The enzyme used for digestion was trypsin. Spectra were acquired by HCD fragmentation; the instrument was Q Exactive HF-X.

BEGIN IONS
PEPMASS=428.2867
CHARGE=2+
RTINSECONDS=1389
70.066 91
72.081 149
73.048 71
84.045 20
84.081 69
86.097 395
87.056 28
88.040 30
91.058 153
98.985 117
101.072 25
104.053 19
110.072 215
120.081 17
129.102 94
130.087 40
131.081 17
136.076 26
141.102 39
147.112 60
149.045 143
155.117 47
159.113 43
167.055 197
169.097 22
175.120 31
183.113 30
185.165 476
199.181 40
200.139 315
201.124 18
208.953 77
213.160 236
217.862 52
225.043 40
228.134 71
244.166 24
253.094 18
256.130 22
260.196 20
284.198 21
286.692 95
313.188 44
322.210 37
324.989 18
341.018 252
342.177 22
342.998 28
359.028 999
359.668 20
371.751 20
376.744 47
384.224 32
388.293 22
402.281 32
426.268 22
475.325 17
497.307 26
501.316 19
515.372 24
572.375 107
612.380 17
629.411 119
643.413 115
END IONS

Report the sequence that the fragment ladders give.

With m/z 428.2867 and charge 2+, the precursor has a neutral mass of 854.559 Da.

y ladder (C-terminus first), start = water + proton (19.018):
y1 147.112: +128.094 = K
y2 260.196: +113.084 = L/I
y3 388.293: +128.097 = K
y4 475.325: +87.032 = S
y5 572.375: +97.050 = P
y6 643.413: +71.038 = A
Subtract the last y ion from the whole peptide (MH+): 212.15 = maybe L/I + V; order not shown

With a proton (1.007) as the starting point, the b ladder from the N-terminus reads:
b2 213.160: +212.153 = maybe L/I + V; order not shown
b3 284.198: +71.038 = A

That gives {212.153}APSKLK; these steps do not settle the rest. Any L could be I.

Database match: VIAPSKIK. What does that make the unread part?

212.153 Da is VI, whose residues add up to 212.152.
Calculated mass 854.559 Da; observed 854.559 Da.

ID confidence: confident
Peak identities:
70.066 P immonium
72.081 V immonium
84.081 K-NH3 immonium
86.097 L/I immonium
129.102 y(1)-H2O
130.087 y(1)-NH3
147.112 y(1)
185.165 a(2)
213.160 b(2)
256.130 int. APS
260.196 y(2)
284.198 b(3)
286.692 y(5)^2+
313.188 int. PSK
322.210 y(6)^2+
384.224 int. APSK
388.293 y(3)
426.268 int. PSKI
475.325 y(4)
572.375 y(5)
643.413 y(6)